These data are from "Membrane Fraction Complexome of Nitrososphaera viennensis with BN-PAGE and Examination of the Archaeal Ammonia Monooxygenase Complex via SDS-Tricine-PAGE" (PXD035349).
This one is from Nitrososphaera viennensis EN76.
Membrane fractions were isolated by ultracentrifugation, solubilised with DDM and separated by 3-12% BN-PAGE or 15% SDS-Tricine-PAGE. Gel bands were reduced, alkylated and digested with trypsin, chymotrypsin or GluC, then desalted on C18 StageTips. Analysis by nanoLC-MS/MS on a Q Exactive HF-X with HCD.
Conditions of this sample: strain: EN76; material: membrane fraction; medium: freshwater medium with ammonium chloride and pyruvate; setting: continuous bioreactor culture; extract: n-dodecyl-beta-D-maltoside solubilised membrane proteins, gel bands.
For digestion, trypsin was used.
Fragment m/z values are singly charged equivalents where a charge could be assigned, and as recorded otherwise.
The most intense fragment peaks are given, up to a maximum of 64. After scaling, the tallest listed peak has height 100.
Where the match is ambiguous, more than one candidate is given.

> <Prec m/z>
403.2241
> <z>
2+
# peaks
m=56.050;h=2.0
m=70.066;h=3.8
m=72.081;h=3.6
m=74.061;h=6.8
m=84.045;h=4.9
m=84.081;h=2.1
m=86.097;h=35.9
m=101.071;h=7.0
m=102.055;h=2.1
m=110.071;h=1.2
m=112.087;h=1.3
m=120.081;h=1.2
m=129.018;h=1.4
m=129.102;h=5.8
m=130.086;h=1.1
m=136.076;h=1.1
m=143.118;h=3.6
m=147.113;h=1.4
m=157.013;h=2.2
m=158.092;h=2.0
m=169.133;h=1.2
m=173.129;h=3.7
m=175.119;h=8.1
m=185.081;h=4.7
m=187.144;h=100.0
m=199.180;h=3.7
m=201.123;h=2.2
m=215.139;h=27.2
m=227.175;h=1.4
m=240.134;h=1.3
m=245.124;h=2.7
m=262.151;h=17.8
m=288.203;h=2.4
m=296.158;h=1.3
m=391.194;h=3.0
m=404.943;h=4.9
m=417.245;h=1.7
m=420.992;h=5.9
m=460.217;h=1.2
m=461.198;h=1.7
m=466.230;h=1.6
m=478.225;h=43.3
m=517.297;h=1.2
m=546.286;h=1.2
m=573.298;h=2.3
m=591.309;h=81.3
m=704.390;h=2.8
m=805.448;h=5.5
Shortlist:
1. TLISESR | 0.99
Monoisotopic mass: 804.4341 Da
Cleavages seen: 6 of 6
Protein: histidine kinase (NVIE_026350, A0A060HK76)
Taxon: Nitrososphaera viennensis
Peak annotations:
a2: 187.144
y5: 591.309
y4: 478.225
L/I immonium: 86.097
b2: 215.139
y2: 262.151
y1: 175.119
a1: 74.061
E-H2O immonium: 84.045
int IS-CO: 173.129
int LI-CO: 199.180
y3: 391.194
y6: 704.390
y2-NH3: 245.124
y5-H2O: 573.298
int IS: 201.123
E immonium: 102.055
y1-NH3: 158.092
y4-NH3: 461.198
int LI: 227.175
R-NH3 immonium: 112.087
y5^2+: 296.158
y4-H2O: 460.217